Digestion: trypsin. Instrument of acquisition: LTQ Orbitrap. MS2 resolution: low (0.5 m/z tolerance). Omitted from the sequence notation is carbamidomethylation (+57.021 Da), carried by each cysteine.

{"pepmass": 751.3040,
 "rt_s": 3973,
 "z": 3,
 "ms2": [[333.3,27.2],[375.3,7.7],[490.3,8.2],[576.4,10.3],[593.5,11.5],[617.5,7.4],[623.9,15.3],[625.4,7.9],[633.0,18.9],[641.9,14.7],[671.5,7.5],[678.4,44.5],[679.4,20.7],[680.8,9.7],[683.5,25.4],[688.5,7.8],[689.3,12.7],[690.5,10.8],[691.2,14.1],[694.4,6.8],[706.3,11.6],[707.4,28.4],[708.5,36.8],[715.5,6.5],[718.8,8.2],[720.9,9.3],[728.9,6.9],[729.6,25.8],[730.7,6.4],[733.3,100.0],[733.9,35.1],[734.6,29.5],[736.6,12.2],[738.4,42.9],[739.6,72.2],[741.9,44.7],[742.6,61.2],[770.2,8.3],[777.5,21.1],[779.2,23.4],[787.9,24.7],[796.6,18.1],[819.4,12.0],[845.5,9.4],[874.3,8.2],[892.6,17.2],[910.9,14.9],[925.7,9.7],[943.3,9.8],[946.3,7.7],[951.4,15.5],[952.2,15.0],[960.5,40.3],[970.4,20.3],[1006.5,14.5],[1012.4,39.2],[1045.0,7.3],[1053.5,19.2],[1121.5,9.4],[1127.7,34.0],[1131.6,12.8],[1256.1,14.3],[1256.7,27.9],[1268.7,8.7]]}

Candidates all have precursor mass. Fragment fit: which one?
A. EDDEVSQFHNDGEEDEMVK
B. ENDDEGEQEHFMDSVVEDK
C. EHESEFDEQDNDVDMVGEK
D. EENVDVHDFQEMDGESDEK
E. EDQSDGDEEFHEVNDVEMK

The answer is C. Matched b and y fragment ions: 3 for A, 3 for B, 18 for C, 4 for D and 4 for E.

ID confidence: almost certain, 99%
Assignments: y3 333.3, y6 678.4, y7 777.5, y8 892.6, y9 1006.5, y10 1121.5, y11++ 625.4, y18+++ 708.5, b7 874.3, b9 1131.6, b10++ 623.9, b12++ 738.4, b13++ 787.9, b14++ 845.5, b15++ 910.9, b16++ 960.5, b16-H2O++ 951.4, y6 iso1 679.4